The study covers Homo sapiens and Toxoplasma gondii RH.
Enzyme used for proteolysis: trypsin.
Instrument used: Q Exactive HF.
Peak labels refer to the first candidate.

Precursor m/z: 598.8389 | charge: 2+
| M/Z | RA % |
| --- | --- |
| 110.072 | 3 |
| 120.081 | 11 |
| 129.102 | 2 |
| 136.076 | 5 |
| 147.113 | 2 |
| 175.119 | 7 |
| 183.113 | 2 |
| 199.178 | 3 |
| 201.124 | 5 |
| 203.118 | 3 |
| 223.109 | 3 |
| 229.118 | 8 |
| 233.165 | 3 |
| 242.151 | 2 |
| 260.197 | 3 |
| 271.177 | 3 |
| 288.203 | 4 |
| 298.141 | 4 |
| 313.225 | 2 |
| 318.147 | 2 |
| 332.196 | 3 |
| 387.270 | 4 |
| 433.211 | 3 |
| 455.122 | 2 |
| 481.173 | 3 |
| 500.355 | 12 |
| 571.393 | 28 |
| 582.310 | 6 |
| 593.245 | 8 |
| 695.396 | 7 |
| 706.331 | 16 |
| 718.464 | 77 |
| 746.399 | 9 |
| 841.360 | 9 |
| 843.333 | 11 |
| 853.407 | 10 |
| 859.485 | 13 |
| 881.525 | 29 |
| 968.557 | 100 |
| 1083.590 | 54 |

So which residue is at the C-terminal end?
R = arginine.

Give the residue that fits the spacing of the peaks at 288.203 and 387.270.
The gap amounts to 99.067; the matching residue is valine (V) at residue mass 99.068.

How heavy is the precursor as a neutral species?
A neutral mass of 1195.663 Da follows from (m/z − 1.00728) × 2.

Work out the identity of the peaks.
- 175.12: y1
- 288.20: y2
- 387.27: y3
- 500.36: y4
- 571.39: y5
- 718.46: y6
- 881.53: y7
- 968.56: y8
- 1083.59: y9
- 229.12: b2
- 271.18: y2-NH3
- 298.14: b3-H2O
- 201.12: a2
- 332.20: int(FAL)
- 120.08: Imm-F
- 136.08: Imm-Y

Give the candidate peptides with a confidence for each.
LDSYFALVLR
Certainty: high, 99%
Next best: n/a